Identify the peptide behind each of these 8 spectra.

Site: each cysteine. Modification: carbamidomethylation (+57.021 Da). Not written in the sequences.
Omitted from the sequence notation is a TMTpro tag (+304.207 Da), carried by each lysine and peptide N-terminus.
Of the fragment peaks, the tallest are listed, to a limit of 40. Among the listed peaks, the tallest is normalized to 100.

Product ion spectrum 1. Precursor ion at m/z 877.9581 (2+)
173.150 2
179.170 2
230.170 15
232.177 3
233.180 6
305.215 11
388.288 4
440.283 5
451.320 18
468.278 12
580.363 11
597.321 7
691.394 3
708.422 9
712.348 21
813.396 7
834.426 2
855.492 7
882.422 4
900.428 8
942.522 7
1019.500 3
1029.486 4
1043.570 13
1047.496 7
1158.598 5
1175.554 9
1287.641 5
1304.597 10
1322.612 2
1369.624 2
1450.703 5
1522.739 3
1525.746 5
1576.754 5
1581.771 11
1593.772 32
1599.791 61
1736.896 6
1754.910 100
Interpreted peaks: y1 +K = 451.320, y2 +E = 580.363, y3 +Q = 708.422, y4 +F = 855.492, y5 +S = 942.522, y6 +T = 1043.570, y7 +D = 1158.598, y8 +E = 1287.641, b1 +Y = 468.278, b2 +E = 597.321, b3 +D = 712.348, b4 +T = 813.396, b5 +S = 900.428, b6 +F = 1047.496, b7 +Q = 1175.554, b8 +E = 1304.597, y3-NH3 = 691.394, b5-H2O = 882.422, b6-H2O = 1029.486, a1 = 440.283, a6 = 1019.500, precursor = 1754.910, whole tag = 305.215
Candidates: {"YEDTSFQEK": "99%"}
Modifications: only the fixed ones
Calculated monoisotopic mass: 1753.9020 Da
From protein: Thymidylate kinase (DTYMK, A0A9F2R721)
Taxon: Python bivittatus

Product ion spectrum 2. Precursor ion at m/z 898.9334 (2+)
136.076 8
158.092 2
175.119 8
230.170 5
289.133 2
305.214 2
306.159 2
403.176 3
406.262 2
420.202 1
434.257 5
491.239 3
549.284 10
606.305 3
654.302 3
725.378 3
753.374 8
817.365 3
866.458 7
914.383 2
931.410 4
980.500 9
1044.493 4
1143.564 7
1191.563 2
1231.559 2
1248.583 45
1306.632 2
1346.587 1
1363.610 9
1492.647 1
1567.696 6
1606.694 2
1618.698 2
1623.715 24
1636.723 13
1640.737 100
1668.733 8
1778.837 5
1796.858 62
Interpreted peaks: y1 +R = 175.119, y2 +M = 306.159, y3 +N = 420.202, y4 +A = 491.239, y5 +Y = 654.302, y6 +Y = 817.365, y7 +N = 931.410, y8 +L = 1044.493, y9 +F = 1191.563, y10 +G = 1248.583, y11 +D = 1363.610, b1 +E = 434.257, b2 +D = 549.284, b3 +G = 606.305, b4 +F = 753.374, b5 +L = 866.458, b6 +N = 980.500, b7 +Y = 1143.564, b8 +Y = 1306.632, y1-NH3 = 158.092, y2-NH3 = 289.133, y3-NH3 = 403.176, y7-NH3 = 914.383, y10-NH3 = 1231.559, y11-NH3 = 1346.587, a1 = 406.262, a4 = 725.378, precursor = 1796.858, Imm-Y = 136.076, whole tag = 305.214
Candidates: {"EDGFLNYYANMR": "99%"}
Modifications: only the fixed ones
Calculated monoisotopic mass: 1795.8524 Da
From protein: NADH dehydrogenase [ubiquinone] 1 alpha subcomplex subunit 9, mitochondrial (NDUFA9, A0A9F5J0N8)
Taxon: Python bivittatus

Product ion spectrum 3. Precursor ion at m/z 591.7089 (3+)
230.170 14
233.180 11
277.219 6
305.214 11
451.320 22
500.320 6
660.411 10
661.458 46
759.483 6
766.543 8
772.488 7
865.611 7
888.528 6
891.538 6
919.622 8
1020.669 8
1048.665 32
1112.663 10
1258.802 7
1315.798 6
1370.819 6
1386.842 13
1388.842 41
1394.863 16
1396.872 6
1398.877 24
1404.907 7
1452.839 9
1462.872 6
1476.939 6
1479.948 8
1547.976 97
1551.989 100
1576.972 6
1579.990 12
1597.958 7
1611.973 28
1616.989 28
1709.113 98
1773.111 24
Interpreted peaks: y1 +K = 451.320, y3 +PL = 661.458, b4 = 1112.663, y4-H2O = 772.488, b3-CH4SO = 919.622, b4-CH4SO = 1048.665, b6-CH4SO = 1258.802, precursor = 1773.111, whole tag = 305.214
Candidates: {"M[Oxidation]KVEPLK": "90%"}
Modifications: oxidation on M1
Calculated monoisotopic mass: 1772.1052 Da
From protein: Titin (TTN, A0A9F5I8Y1)
Taxon: Python bivittatus

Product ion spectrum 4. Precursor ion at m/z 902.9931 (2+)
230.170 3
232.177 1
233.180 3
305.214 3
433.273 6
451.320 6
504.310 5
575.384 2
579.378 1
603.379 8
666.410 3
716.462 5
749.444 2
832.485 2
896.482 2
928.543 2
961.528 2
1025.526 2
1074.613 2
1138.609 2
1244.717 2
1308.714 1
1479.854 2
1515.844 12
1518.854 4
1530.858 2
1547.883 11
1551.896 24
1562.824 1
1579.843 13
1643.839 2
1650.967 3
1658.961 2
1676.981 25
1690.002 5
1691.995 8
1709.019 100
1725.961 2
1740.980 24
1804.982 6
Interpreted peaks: y1 +K = 451.320, y2 +Q = 579.378, y3 +S = 666.410, b1 +Q = 433.273, b2 +A = 504.310, b3 +V = 603.379, b4 +I = 716.462, y4-CH4SO = 749.444, y5-CH4SO = 896.482, y6-CH4SO = 1025.526, y7-CH4SO = 1138.609, y9-CH4SO = 1308.714, b6-CH4SO = 928.543, a3 = 575.384, precursor = 1804.982, whole tag = 305.214
Candidates: {"QAVIEM[Oxidation]M[Oxidation]SQK": "90%"}
Modifications: oxidation on M6 and oxidation on M7
Calculated monoisotopic mass: 1803.9720 Da
From protein: Prefoldin subunit 5 (PFDN5, A0A9F2N7D4)
Taxon: Python bivittatus

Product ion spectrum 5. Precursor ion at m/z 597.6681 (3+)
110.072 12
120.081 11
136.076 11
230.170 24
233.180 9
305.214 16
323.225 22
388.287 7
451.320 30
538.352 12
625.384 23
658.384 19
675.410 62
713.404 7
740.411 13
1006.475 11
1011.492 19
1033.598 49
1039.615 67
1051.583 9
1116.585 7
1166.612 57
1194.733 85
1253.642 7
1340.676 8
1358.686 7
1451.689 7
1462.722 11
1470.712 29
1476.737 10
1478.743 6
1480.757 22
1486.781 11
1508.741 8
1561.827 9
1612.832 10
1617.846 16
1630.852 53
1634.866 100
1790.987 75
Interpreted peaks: y1 +K = 451.320, y2 +S = 538.352, y3 +S = 625.384, y4 +D = 740.411, y7 +FTQ = 1116.585, b3 +RVD = 675.410, b6 +FTQ = 1051.583, b7 +D = 1166.612, b8 +S = 1253.642, b9 +S = 1340.676, b3-NH3 = 658.384, precursor = 1790.987, Imm-F = 120.081, whole tag = 305.214
Candidates: {"RVDFTQDSSK": "99%"}
Modifications: only the fixed ones
Calculated monoisotopic mass: 1789.9820 Da
From protein: Spliceosome associated factor 3, U4/U6 recycling protein (SART3, A0A9F2R256)
Taxon: Python bivittatus

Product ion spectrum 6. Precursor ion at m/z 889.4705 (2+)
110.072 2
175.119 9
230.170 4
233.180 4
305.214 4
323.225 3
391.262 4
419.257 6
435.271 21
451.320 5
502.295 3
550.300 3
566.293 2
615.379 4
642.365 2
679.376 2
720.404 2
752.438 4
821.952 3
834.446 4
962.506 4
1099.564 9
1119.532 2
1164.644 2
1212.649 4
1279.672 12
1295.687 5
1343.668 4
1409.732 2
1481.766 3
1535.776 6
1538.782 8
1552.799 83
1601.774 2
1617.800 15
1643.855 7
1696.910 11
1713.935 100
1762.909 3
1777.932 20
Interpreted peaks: y1 +R = 175.119, y3 +LF = 435.271, y4 +D = 550.300, y6 +AV = 720.404, y7 +N = 834.446, y8 +Q = 962.506, y9 +H = 1099.564, y10 +L = 1212.649, b1 +N = 419.257, b2 +M[Oxidation] = 566.293, b3 +L = 679.376, b9 = 1343.668, y11-CH4SO = 1295.687, b2-CH4SO = 502.295, b3-CH4SO = 615.379, b4-CH4SO = 752.438, b8-CH4SO = 1164.644, b9-CH4SO = 1279.672, a1 = 391.262, precursor = 1777.932, Imm-H = 110.072, whole tag = 305.214
Candidates: {"NM[Oxidation]LHQNAVDLFR": "99%"}
Modifications: oxidation on M2
Calculated monoisotopic mass: 1776.9266 Da
From protein: Synaptojanin-2-binding protein (SYNJ2BP, A0A9F2NR22)
Taxon: Python bivittatus

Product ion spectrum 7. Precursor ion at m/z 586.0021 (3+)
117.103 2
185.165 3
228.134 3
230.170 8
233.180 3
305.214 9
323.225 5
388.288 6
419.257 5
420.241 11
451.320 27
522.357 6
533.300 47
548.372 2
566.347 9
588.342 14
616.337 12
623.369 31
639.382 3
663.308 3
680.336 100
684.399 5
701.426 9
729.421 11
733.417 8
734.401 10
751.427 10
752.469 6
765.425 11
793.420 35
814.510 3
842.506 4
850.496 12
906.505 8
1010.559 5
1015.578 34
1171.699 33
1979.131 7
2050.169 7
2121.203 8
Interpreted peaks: y1 +K = 451.320, y2 +D = 566.347, y3 +G = 623.369, y4 +Q = 751.427, y5 +V = 850.496, b1 +N = 419.257, b2 +N = 533.300, b3 +M[Oxidation] = 680.336, b4 +I = 793.420, b5 +I = 906.505, y4-H2O = 733.417, y4-NH3 = 734.401, b3-CH4SO = 616.337, b3-NH3 = 663.308, b4-CH4SO = 729.421, b5-CH4SO = 842.506, a4 = 765.425, int(VQ) = 228.134, whole tag = 305.214
Candidates: {"NNM[Oxidation]IIVQGDK": "99%"}
Modifications: oxidation on M3
Calculated monoisotopic mass: 1754.9846 Da
From protein: Titin (TTN, A0A9F5I8Y1)
Taxon: Python bivittatus

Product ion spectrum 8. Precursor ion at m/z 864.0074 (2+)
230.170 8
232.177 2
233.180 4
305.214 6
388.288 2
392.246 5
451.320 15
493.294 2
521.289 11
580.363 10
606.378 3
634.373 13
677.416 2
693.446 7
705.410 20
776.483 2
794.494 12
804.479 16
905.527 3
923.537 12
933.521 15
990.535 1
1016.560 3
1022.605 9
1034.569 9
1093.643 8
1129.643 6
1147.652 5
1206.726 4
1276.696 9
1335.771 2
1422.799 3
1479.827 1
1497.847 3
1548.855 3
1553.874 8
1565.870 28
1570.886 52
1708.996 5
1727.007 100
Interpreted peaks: y1 +K = 451.320, y2 +E = 580.363, y3 +L = 693.446, y4 +T = 794.494, y5 +E = 923.537, y6 +V = 1022.605, y7 +A = 1093.643, y8 +L = 1206.726, y9 +E = 1335.771, b1 +S = 392.246, b2 +E = 521.289, b3 +L = 634.373, b4 +A = 705.410, b5 +V = 804.479, b6 +E = 933.521, b7 +T = 1034.569, b8 +L = 1147.652, b9 +E = 1276.696, y4-H2O = 776.483, y5-H2O = 905.527, b7-H2O = 1016.560, b8-H2O = 1129.643, a2 = 493.294, a3 = 606.378, a4 = 677.416, precursor = 1727.007, whole tag = 305.214
Candidates: {"SELAVETLEK": "99%"}
Modifications: only the fixed ones
Calculated monoisotopic mass: 1726.0010 Da
From protein: Myomesin-1-like (LOC103061972, A0A9F2QWU4)
Taxon: Python bivittatus

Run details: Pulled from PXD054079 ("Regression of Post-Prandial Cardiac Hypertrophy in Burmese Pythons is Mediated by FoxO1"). Source species: Python bivittatus. Cleaved with trypsin. Instrument used: Q Exactive HF-X. Fragments with a clear isotope pattern were recalculated as singly charged ions.